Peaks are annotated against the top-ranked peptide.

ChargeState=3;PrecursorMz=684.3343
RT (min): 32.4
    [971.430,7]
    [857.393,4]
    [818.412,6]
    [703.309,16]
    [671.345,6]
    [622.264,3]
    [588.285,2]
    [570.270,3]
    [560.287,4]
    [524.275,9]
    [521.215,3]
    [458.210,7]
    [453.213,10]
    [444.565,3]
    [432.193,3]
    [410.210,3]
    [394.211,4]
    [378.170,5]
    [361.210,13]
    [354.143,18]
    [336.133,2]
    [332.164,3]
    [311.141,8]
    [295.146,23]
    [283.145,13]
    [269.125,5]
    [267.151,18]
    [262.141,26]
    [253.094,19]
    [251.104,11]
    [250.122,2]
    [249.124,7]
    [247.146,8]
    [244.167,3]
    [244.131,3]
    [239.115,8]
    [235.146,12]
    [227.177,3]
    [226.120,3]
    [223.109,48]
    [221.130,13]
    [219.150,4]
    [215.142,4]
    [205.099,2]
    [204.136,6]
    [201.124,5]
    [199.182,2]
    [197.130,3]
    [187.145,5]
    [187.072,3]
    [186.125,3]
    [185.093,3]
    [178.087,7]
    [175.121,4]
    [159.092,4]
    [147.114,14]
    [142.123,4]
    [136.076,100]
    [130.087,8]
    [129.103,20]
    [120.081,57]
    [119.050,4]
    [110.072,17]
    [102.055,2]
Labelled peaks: 147.114: y1 +K; 262.141: y2 +D; 361.210: y3 +V; 524.275: y4 +Y; 671.345: y5 +F; 818.412: y6 +F; 251.104: b2 +SY; 588.285: b5 +VTH; 703.309: b6 +D; 857.393: b8 +PG; 971.430: b9 +N; 129.103: y1-H2O; 130.087: y1-NH3; 244.131: y2-H2O; 332.164: b3-H2O; 570.270: b5-H2O; 223.109: a2; 560.287: a5; 201.124: internal-VT; 219.150: internal-VF-CO; 239.115: internal-TH; 247.146: internal-VF; 253.094: internal-HD; 267.151: internal-FF-CO; 269.125: internal-PGN; 283.145: internal-FY-CO; 295.146: internal-FF; 311.141: internal-FY; 336.133: internal-THD-H2O; 354.143: internal-THD; 378.170: internal-YVD; 410.210: internal-YVF; 432.193: internal-PGNY; 453.213: internal-VTHD; 458.210: internal-FFY; 110.072: imm H; 120.081: imm F; 136.076: imm Y
Proposed sequence: SYVTHDPGNYVFFYVDK (prob. 99%)
Elemental formula: C98H131N21O28 | Theoretical neutral mass: 2049.9472 Da | Mass error: +16.5 ppm | Explained intensity: 83% | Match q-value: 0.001 | Protein: Dynein light chain (CLF_101849, G7Y6P7) | Position in protein: 62-78 | Species: Clonorchis sinensis | Stretches of unproven order: S1-Y2, V3-H5, P7-G8, Y10-V11

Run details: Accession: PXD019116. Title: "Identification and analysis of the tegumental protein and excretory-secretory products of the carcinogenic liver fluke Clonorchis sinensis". Organisms in this study: Rattus norvegicus and Clonorchis sinensis. Conditions of this sample: time: adult stage. The protein sample was treated with trypsin for digestion. Measurements were performed with LTQ Orbitrap Elite as the instrument.